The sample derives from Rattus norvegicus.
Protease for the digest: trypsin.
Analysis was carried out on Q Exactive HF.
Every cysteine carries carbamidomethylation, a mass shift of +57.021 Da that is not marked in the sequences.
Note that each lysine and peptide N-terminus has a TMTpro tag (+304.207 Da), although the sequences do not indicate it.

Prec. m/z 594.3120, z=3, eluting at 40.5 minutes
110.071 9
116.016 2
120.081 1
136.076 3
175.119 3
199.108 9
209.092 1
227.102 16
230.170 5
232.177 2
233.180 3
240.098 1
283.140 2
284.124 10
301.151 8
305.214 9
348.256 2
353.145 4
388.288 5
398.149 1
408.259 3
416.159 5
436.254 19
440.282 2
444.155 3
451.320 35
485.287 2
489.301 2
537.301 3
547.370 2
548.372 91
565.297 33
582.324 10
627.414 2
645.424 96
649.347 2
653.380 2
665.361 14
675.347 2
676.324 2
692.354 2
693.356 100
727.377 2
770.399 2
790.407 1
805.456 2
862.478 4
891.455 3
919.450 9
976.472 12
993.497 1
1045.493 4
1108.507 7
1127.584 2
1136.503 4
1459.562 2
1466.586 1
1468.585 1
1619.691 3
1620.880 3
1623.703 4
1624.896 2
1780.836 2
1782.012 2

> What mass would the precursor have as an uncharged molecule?
1779.914 Da, found by subtracting 1.00728 from the m/z and multiplying the difference by 3.

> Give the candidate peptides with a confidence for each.
MEQPEGCPPK
Confidence: 99%

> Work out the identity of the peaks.
693.356	b3
645.424	y3
548.372	y2
451.320	y1
565.297	b2
436.254	b1
227.102	int. PE
665.361	a3
976.472	b6
284.124	int. PEG
919.450	b5
305.214	intact tag
199.108	int. PE-CO
1108.507	a7
1136.503	b7
862.478	y5
408.259	a1
537.301	a2
444.155	int. PEGC
891.455	a5
805.456	y4
676.324	b3-NH3
627.414	y3-H2O
675.347	b3-H2O
790.407	b4
209.092	int. PE-H2O

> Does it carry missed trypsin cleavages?
No site was missed.

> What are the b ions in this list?
b1, b2, b3, b4, b5, b6 and b7.

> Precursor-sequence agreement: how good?
Theoretical m/z 594.3121; mass error -0.2 ppm.